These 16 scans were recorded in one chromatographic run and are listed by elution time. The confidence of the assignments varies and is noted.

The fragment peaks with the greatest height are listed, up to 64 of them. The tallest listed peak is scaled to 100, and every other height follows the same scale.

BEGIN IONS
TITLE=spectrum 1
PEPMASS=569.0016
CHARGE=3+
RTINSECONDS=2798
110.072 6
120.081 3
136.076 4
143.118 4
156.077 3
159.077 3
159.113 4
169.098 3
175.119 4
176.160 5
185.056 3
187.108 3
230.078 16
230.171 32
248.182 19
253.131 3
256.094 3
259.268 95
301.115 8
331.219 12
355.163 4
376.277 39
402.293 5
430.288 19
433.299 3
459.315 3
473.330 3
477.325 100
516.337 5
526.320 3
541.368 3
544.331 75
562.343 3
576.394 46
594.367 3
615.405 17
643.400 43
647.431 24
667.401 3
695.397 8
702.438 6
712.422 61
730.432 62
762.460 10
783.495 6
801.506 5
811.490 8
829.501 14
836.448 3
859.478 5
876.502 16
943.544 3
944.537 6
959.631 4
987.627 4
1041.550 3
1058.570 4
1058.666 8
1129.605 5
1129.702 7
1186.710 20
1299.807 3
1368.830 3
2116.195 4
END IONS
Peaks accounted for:
y1 376.277
y2 477.325
y3 576.394
y4 647.431
y5 762.460
y6 876.502
b1 331.219
b2 430.288
b3 544.331
b4 643.400
b5 730.432
b6 829.501
b7 943.544
b8 1058.570
b9 1129.605
y2-18 459.315
y6-17 859.478
b3-18 526.320
b5-18 712.422
b6-18 811.490
b8-17 1041.550
a2 402.293
a3 516.337
a4 615.405
a5 702.438
a6 801.506
int VS-28 159.113
int VS-18 169.098
int VS 187.108
int NN(deam) 230.078
int NN(deam)A 301.115
tag ion 230.171
Proposed sequence: (tmt)-TVNVSVNN(deam)AVTK(tmt) (98%)
Intensity explained: 72% | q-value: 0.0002 | From protein: Uncharacterized serine protease YyxA (yyxA, P39668)

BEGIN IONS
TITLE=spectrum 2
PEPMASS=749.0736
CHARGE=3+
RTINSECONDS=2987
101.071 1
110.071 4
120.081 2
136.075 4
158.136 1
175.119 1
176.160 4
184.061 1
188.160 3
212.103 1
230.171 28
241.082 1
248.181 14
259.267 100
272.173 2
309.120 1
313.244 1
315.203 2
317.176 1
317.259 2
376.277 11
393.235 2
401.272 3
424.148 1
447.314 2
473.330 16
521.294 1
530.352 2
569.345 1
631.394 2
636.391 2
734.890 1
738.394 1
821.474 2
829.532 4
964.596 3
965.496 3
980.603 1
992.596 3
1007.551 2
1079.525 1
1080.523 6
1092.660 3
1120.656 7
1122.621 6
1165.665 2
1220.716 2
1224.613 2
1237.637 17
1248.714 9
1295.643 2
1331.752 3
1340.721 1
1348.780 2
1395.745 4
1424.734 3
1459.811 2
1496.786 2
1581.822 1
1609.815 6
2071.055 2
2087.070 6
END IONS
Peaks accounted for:
y1 376.277
y2 473.330
y3 636.391
y5 821.474
y6 1007.551
b1 393.235
b2 521.294
b5 1122.621
Imm-Q 101.071
Imm-Y 136.075
tag ion 230.171
Proposed sequence: (tmt)-YQK(tmt)EDDWANYPK(tmt) with an M+1 precursor (99%)
Intensity explained: 23% | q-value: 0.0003 | From protein: Galactokinase (galK, P39574)

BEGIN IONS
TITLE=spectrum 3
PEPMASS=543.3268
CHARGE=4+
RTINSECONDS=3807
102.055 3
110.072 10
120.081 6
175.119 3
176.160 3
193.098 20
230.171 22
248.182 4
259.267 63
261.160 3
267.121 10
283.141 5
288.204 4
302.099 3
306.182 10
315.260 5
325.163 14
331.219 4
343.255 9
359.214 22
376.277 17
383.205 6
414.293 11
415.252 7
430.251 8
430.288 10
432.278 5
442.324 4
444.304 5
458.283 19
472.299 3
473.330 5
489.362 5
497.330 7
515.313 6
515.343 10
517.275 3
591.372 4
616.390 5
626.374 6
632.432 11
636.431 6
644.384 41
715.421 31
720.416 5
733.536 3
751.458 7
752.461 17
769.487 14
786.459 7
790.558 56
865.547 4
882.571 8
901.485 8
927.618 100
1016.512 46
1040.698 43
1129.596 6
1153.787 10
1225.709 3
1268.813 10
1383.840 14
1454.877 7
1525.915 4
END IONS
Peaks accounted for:
y1 376.277
y2 733.536
y3 790.558
y4 927.618
y5 1040.698
y6 1153.787
y7 1268.813
y8 1383.840
y9 1454.877
y10 1525.915
b1 343.255
b2 414.293
b3 515.343
b4 644.384
b5 715.421
b6 786.459
b7 901.485
b8 1016.512
b9 1129.596
b3-18 497.330
b4-18 626.374
a1 315.260
a4 616.390
int ADD 302.099
Imm-E 102.055
Imm-H 110.072
tag ion 230.171
Proposed sequence: (tmt)-LATEAADDILHGK(tmt)K(tmt) with an M+1 precursor (99%)
Intensity explained: 59% | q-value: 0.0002 | From protein: Ribose import binding protein RbsB (rbsB, P36949)

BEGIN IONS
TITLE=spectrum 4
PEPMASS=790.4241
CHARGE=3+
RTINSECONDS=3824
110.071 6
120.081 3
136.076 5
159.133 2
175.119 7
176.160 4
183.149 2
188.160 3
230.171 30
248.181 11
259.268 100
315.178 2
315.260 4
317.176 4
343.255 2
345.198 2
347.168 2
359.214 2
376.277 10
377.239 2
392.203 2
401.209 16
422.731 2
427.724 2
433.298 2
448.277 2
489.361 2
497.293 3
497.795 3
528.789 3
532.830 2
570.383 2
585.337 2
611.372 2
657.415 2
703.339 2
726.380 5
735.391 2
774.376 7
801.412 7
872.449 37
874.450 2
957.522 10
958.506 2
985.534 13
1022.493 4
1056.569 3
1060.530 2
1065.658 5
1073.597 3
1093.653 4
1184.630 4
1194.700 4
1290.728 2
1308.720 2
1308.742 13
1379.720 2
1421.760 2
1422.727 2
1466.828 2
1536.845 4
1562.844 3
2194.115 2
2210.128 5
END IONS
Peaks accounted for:
y1 175.119
y3 347.168
y7 703.339
y8 774.376
b1 359.214
b5^2 497.293
b8 1308.720
Imm-Y 136.076
tag ion 230.171
b5^2 M+1 497.795
Proposed sequence: (tmt)-EK(tmt)GYGVTN(deam)WVAGGLEGDR with an M+2 precursor (45%); (tmt)-EK(tmt)GYGVTNWVAGGLEGDR with an M+3 precursor (40%)
The 1 Da shift has two readings: isotope or deamidation.
From protein: UPF0316 protein YebE (yebE, O34624)

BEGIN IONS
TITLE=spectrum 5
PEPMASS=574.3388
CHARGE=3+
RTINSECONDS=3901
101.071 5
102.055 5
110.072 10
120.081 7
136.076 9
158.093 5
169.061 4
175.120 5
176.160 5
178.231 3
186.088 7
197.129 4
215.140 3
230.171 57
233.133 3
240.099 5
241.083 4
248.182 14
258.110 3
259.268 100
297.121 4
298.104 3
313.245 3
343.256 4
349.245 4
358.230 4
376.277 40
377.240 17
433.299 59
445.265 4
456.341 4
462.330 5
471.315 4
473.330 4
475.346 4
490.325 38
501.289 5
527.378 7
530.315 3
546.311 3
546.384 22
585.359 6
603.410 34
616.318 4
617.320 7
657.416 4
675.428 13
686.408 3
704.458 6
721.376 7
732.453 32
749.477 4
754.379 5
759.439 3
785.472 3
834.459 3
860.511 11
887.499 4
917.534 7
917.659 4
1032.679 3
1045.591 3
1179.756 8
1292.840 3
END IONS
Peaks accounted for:
y1 376.277
y2 433.299
y3 546.384
y4 675.428
b1 377.240
b2 490.325
b3 603.410
b4 732.453
b5 860.511
b6 917.534
b7 1045.591
y4-18 657.416
y5-18 785.472
a1 349.245
a2 462.330
a4 704.458
int QG-28 158.093
int QG 186.088
int EQ-18 240.099
int EQ 258.110
Imm-Q 101.071
Imm-E 102.055
Imm-F 120.081
tag ion 230.171
Proposed sequence: (tmt)-FIIEQGQEIGK(tmt) with an M+1 precursor (99%)
Intensity explained: 58% | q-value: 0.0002 | From protein: Uncharacterized isomerase YfhB (yfhB, O31570)

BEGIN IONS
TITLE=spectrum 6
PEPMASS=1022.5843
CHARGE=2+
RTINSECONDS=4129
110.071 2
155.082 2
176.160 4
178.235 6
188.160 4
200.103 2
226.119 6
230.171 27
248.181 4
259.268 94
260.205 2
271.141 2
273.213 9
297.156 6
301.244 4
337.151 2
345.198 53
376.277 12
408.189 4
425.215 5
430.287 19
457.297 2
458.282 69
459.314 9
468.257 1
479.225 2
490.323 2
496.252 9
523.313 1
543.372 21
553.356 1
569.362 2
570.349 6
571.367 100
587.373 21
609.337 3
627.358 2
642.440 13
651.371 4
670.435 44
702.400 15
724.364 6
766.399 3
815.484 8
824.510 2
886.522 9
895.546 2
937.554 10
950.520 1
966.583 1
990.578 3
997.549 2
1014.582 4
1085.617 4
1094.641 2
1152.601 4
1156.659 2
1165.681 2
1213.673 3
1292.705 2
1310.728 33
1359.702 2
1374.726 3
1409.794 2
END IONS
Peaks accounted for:
y1 376.277
y2 523.313
y3 651.371
y4 766.399
y6 950.520
y11 1374.726
b1 345.198
b2 458.282
b3 571.367
b4 670.435
b6 824.510
b7 895.546
b8 966.583
b9 1094.641
b10 1165.681
y2-64 459.314
y3-64 587.373
y4-64 702.400
y5-64 815.484
y6-64 886.522
y7-64 1014.582
y8-64 1085.617
y9-64 1156.659
y10-64 1213.673
y11-64 1310.728
y12-64 1409.794
b3-18 553.356
a2 430.287
a3 543.372
a4 642.440
parent-64^2 990.578
int PG 155.082
int AQ 200.103
int PGA 226.119
int AAQ 271.141
int PGAA 297.156
int PGAAQ 425.215
int PGAAQA 496.252
tag ion 230.171
Proposed sequence: (tmt)-DLLVPGAAQAIDQM(ox)K(tmt) (99%)
Intensity explained: 75% | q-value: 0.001 | From protein: Small, acid-soluble spore protein B (sspB, P04832) | Specificity: one end was not made by the enzyme

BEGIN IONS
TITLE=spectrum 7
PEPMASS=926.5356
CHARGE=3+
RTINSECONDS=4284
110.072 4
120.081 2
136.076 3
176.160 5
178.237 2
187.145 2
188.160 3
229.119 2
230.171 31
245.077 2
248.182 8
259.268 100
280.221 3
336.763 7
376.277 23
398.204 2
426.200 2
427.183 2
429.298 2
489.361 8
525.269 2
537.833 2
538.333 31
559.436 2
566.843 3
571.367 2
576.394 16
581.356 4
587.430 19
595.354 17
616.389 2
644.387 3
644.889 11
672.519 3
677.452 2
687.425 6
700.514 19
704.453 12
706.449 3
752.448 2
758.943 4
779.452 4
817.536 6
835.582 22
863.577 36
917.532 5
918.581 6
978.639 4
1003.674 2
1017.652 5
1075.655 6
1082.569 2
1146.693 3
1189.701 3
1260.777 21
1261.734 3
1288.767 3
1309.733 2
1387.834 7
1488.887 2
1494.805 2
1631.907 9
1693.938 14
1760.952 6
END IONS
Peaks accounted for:
y1 376.277
y2 489.361
y3 576.394
y4 704.453
y5 817.536
y6 918.581
y7 1017.652
y8 1146.693
y9 1261.734
b1 587.430
b2 700.514
b3 863.577
b5 1075.655
b5^2 538.333
b6^2 566.843
b7 1189.701
b7^2 595.354
b8 1288.767
b8^2 644.889
b9 1387.834
b10^2 758.943
b11 1631.907
b12 1760.952
y4-17 687.425
a1 559.436
a2 672.519
a3 835.582
a8 1260.777
int VE 229.119
int ED 245.077
int PN(deam)GGV 426.200
int PN(deam)GGVV 525.269
Imm-Y 136.076
tag ion 230.171
Proposed sequence: (tmt)-K(tmt)LYPN(deam)GGVVEDEVTLQSIK(tmt) (98%)
Intensity explained: 64% | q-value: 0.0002 | From protein: DNA-directed RNA polymerase subunit beta (rpoB, P37870)

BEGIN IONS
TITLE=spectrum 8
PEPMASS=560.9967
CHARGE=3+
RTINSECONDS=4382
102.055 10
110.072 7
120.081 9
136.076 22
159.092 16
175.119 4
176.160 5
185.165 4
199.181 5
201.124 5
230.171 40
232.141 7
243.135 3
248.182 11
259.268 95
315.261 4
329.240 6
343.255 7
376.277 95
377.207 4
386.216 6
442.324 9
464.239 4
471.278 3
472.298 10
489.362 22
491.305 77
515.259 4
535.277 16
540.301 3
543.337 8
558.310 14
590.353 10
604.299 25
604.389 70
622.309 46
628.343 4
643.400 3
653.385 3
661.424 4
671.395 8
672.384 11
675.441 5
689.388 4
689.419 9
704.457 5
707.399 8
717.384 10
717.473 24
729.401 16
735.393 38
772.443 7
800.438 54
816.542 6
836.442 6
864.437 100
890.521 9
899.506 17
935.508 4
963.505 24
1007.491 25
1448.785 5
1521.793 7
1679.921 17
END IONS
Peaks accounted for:
y1 376.277
y2 491.305
y3 604.389
y4 717.473
y5 816.542
b1 377.207
b2 464.239
b3 535.277
b4 622.309
b5 735.393
b6 864.437
b7 963.505
b3-64 471.278
b4-64 558.310
b4-18 604.299
b5-64 671.395
b5-18 717.384
b6-64 800.438
b7-64 899.506
a5 707.399
a6 836.442
a7 935.508
int SI 201.124
int IE 243.135
Imm-E 102.055
tag ion 230.171
Proposed sequence: (tmt)-M(ox)SASIEVLLDK(tmt) with an M+1 precursor (99%)
Intensity explained: 63% | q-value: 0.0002 | From protein: Sporulation-specific protease YabG (yabG, P37548)

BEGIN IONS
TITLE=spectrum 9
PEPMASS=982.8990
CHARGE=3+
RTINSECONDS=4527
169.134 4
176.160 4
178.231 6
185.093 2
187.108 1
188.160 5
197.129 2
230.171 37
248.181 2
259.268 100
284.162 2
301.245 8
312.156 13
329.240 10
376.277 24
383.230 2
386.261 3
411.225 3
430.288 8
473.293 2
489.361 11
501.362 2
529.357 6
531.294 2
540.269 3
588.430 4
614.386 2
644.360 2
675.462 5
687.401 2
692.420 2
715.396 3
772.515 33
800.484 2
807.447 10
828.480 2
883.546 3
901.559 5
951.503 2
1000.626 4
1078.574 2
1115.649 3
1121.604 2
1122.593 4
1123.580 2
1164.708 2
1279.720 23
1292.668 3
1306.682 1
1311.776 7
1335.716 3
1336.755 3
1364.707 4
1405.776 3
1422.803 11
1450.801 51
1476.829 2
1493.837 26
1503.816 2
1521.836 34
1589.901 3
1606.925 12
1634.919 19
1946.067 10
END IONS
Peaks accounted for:
y1 376.277
y2 489.361
y3 588.430
y4 675.462
y5 772.515
y6 901.559
y7 1000.626
y8 1115.649
y10 1311.776
b1 329.240
b2 430.288
b3 529.357
b4 692.420
b5 807.447
b6 1164.708
b8 1336.755
b9 1450.801
b10 1521.836
b11 1634.919
b14 1946.067
y6-18 883.546
b10-18 1503.816
a1 301.245
a3 501.362
a9 1422.803
a10 1493.837
a11 1606.925
int PV-28 169.134
int PS 185.093
int SV 187.108
int PV 197.129
int PSV 284.162
int PVD 312.156
int PVDV 411.225
int DK(tmt) 473.293
int PVDVE 540.269
int K(tmt)DGN 644.360
tag ion 230.171
Proposed sequence: (tmt)-VTVYDK(tmt)DGNALPVDVEPSVIK(tmt) with an M+1 precursor (99%)
Intensity explained: 67% | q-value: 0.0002 | From protein: CdaA regulatory protein CdaR (cdaR, O34659)

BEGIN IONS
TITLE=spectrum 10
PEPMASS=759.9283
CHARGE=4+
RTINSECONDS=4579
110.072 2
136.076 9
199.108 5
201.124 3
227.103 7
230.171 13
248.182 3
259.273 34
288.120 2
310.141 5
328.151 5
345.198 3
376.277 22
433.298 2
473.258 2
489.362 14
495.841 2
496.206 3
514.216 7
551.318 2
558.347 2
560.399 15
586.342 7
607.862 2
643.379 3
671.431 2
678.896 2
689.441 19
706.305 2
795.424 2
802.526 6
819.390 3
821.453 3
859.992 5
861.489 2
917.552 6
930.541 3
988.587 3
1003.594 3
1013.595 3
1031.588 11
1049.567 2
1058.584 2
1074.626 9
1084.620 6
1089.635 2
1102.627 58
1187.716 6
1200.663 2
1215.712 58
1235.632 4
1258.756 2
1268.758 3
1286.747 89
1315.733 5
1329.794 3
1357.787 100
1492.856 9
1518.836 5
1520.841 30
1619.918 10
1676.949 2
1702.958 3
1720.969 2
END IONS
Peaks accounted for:
y1 376.277
y2 489.362
y3 560.399
y4 689.441
y5 802.526
y6 917.552
y7 988.587
y8 1089.635
y10 1315.733
b1 345.198
b5 930.541
b6 1031.588
b7 1102.627
b8 1215.712
b9 1286.747
b10 1357.787
b11 1520.841
b12 1619.918
b13 1720.969
y4-18 671.431
y9-18 1200.663
b7-18 1084.620
b13-18 1702.958
a6 1003.594
a7 1074.626
a8 1187.716
a9 1258.756
a10 1329.794
a11 1492.856
int TP 199.108
int VT 201.124
int PE 227.103
int TAD 288.120
int TPE-18 310.141
int TPE 328.151
int PETAD 514.216
Imm-Y 136.076
tag ion 230.171
Proposed sequence: (tmt)-DK(tmt)GGNTAIAAYVTPETADIEALK(tmt) with an M+1 precursor (99%)
Intensity explained: 84% | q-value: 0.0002 | From protein: Surfactin synthase subunit 2 (srfAB, Q04747)

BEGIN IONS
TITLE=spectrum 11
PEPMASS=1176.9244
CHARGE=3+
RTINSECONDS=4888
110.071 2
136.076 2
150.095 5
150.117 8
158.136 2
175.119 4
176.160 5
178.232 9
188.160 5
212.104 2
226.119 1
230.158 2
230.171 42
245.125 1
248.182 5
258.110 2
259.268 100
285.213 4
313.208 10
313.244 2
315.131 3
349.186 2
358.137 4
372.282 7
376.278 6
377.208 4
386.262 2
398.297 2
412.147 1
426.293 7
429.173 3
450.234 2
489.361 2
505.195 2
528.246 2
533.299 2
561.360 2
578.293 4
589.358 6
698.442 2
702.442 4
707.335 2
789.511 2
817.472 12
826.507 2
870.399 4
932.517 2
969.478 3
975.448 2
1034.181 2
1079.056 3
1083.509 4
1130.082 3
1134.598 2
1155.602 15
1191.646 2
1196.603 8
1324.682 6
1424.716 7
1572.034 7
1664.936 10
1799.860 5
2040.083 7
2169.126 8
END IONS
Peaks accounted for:
y1 175.119
y3 349.186
y4 450.234
y5 578.293
y6 707.335
y7 870.399
y8 969.478
y9 1083.509
y10 1196.603
y12 1424.716
y15 1799.860
y16^2 1079.056
b1 377.208
y2-17 245.125
b2-64 426.293
b3-64 589.358
b4-64 702.442
b5-64 817.472
b11-64 1664.936
b14-64 2040.083
b15-64 2169.126
Imm-Y 136.076
tag ion 230.171
Proposed sequence: (tmt)-M(ox)IYLDNSSTTK(tmt)PYDEVLNVYEQTSSR with an M+1 precursor (80%); (tmt)-M(ox)IYLDN(deam)SSTTK(tmt)PYDEVLNVYEQTSSR (10%)
The 1 Da shift has two readings: isotope or deamidation.
From protein: Putative cysteine desulfurase IscS 2 (iscS2, O34874)

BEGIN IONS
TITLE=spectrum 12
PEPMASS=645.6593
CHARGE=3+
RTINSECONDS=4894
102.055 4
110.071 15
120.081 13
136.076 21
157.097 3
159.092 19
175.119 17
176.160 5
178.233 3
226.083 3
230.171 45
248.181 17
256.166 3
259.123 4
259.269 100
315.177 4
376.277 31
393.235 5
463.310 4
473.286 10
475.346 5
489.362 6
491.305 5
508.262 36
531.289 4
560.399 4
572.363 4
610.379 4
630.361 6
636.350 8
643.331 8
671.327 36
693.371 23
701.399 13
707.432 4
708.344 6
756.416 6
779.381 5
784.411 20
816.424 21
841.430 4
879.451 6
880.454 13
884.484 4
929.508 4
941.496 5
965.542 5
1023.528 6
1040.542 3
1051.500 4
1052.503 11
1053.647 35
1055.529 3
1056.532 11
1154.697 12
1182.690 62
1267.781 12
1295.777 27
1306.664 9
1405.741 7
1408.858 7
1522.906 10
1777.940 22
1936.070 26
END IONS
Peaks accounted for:
y1 175.119
y4 473.286
y5 636.350
y6 693.371
y7 879.451
y9 1051.500
b1 393.235
b2 508.262
b3 671.327
b4 784.411
b7 1055.529
a3 643.331
a4 756.416
Imm-Y 136.076
Imm-W 159.092
tag ion 230.171
y7 M+1 880.454
y9 M+1 1052.503
b7 M+1 1056.532
Proposed sequence: (tmt)-YDYIVGDWGYGQLR with an M+1 precursor (99%)
Intensity explained: 35% | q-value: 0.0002 | From protein: Putative antitoxin YutD (yutD, O32127)

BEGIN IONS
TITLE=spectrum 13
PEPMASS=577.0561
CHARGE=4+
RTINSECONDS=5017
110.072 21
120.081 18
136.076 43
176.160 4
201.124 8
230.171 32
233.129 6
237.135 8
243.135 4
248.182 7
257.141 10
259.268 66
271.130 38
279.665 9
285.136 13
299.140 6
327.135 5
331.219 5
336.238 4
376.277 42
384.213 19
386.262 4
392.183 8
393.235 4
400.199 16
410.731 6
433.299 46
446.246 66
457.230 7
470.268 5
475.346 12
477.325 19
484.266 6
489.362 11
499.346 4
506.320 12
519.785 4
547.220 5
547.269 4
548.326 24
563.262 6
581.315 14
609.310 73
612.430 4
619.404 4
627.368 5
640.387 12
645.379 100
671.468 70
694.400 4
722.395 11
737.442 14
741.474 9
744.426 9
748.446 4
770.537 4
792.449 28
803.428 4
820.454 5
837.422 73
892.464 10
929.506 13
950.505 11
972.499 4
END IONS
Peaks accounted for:
y1 376.277
y2 433.299
y3 548.326
y4 645.379
y5 792.449
y6 929.506
b1 331.219
b2 446.246
b3 609.310
b4 722.395
b5 837.422
b6 950.505
y4-18 627.368
a3 581.315
a4 694.400
int VH 237.135
int HF-28 257.141
int HF 285.136
int YY-28 299.140
int YY 327.135
int DYI 392.183
int YVH 400.199
int YVHF 547.269
int YYVH 563.262
Imm-H 110.072
Imm-F 120.081
Imm-Y 136.076
tag ion 230.171
Proposed sequence: (tmt)-TDYIDLYYVHFPDGK(tmt) with an M+1 precursor (99%)
Intensity explained: 63% | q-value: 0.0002 | From protein: Uncharacterized oxidoreductase YccK (yccK, P46905)

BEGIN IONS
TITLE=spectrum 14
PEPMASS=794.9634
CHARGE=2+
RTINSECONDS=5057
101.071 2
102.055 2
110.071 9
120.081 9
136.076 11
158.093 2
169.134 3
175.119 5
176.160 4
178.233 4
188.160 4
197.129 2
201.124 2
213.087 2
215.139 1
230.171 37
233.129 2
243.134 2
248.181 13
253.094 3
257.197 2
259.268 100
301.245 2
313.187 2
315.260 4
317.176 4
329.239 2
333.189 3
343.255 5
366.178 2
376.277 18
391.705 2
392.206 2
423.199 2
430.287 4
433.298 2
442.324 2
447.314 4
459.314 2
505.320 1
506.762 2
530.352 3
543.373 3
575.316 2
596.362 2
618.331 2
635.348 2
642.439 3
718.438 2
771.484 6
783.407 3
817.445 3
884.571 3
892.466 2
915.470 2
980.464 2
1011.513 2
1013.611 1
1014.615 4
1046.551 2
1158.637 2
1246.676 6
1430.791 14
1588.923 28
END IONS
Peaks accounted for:
y1 175.119
y3 333.189
y5 575.316
y7 817.445
y10 1158.637
b1 343.255
b2 430.287
b3 543.373
b4 642.439
b5 771.484
b6 884.571
b7 1013.611
y1-17 158.093
a1 315.260
Imm-E 102.055
tag ion 230.171
b7 M+1 1014.615
Proposed sequence: (tmt)-LSLVELELETGR with an M+1 precursor (90%)
Intensity explained: 24% | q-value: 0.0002 | From protein: Uncharacterized RNA pseudouridine synthase YhcT (yhcT, P54604)

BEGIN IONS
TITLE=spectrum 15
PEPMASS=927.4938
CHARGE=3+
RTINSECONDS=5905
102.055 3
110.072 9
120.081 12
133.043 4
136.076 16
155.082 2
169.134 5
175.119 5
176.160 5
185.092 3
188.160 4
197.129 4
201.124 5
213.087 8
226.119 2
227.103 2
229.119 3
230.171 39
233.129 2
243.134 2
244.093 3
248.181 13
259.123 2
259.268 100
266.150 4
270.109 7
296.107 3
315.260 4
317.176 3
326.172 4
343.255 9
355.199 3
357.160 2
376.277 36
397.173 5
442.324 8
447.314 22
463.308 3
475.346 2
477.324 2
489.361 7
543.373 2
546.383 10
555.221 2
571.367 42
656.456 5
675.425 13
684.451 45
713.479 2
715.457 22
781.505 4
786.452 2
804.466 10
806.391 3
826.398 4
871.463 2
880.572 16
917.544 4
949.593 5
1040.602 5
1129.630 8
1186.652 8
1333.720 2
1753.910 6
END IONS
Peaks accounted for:
y1 376.277
y2 447.314
y3 546.383
y4 675.425
y5 804.466
y6 917.544
y8 1129.630
y9 1186.652
y10 1333.720
b1 343.255
b2 442.324
b3 571.367
b4 684.451
b5 781.505
b6 880.572
b7 1040.602
y5-18 786.452
a1 315.260
a3 543.373
a4 656.456
int GP 155.082
int PV-28 169.134
int PD-28 185.092
int PV 197.129
int VE-28 201.124
int PD 213.087
int VE 229.119
int EI 243.134
int GGE 244.093
int GPD 270.109
int PDL 326.172
int PVC(cam) 357.160
Imm-E 102.055
Imm-F 120.081
Imm-C(cam) 133.043
Imm-Y 136.076
tag ion 230.171
Proposed sequence: (tmt)-IVEIPVC(cam)YGGEFGPDLEEVAK(tmt) with an M+1 precursor (99%)
Intensity explained: 63% | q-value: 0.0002 | From protein: 5-oxoprolinase subunit B (pxpB, P60495)

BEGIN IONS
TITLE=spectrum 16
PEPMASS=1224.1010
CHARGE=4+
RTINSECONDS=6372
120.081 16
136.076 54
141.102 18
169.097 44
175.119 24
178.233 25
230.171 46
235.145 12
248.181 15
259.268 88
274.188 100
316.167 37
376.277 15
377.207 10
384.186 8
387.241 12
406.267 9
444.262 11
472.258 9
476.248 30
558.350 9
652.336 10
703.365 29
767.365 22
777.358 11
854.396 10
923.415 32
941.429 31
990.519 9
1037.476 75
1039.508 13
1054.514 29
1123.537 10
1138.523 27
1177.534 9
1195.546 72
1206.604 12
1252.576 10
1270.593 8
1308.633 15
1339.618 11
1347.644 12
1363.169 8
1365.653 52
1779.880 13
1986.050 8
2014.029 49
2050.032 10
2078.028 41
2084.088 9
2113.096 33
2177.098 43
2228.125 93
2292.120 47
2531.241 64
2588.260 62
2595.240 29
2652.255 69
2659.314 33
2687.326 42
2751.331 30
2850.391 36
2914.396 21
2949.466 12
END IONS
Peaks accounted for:
y1 175.119
y2 274.188
y4 476.248
y6 777.358
y8 1037.476
y9 1138.523
y10 1195.546
y11 1308.633
y12 1365.653
y16 1779.880
y22^2 1206.604
b1 377.207
b3 652.336
b4 767.365
b5 854.396
b6 941.429
b7 1054.514
b9 1270.593
b14 2078.028
b14^2 1039.508
b15 2177.098
b16 2292.120
b19 2595.240
b20 2652.255
b21 2751.331
b22 2914.396
y10-18 1177.534
y12-18 1347.644
b4-64 703.365
b6-18 923.415
b7-64 990.519
b8-18 1123.537
b9-18 1252.576
b10-18 1339.618
b14-64 2014.029
b15-64 2113.096
b16-64 2228.125
b19-64 2531.241
b20-64 2588.260
b21-64 2687.326
b22-64 2850.391
b23-64 2949.466
a14 2050.032
int PA-28 141.102
int PA 169.097
int PAF 316.167
int PAFVG 472.258
int AEK(tmt) 558.350
Imm-F 120.081
Imm-Y 136.076
tag ion 230.171
Proposed sequence: (tmt)-M(ox)FQDSSLSESYAEK(tmt)VDSTDGVYVVPAFVGLGTPYWDSDVR with an M+2 precursor (99%)
Intensity explained: 86% | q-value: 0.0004 | From protein: Glycerol kinase (glpK, P18157)

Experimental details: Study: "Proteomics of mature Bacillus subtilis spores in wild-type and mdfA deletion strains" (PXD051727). The sample was obtained from Bacillus subtilis PY79. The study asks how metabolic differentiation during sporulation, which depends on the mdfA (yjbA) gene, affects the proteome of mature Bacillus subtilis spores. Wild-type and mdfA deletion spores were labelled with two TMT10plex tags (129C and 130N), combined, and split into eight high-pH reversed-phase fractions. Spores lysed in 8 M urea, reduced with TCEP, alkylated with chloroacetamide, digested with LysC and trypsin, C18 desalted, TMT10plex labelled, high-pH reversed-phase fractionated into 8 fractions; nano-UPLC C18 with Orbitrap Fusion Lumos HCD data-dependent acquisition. Sample details: strain: PY79; material: mature spores; extract: high pH reversed-phase peptide fraction; fraction: 4. For digestion, trypsin was used.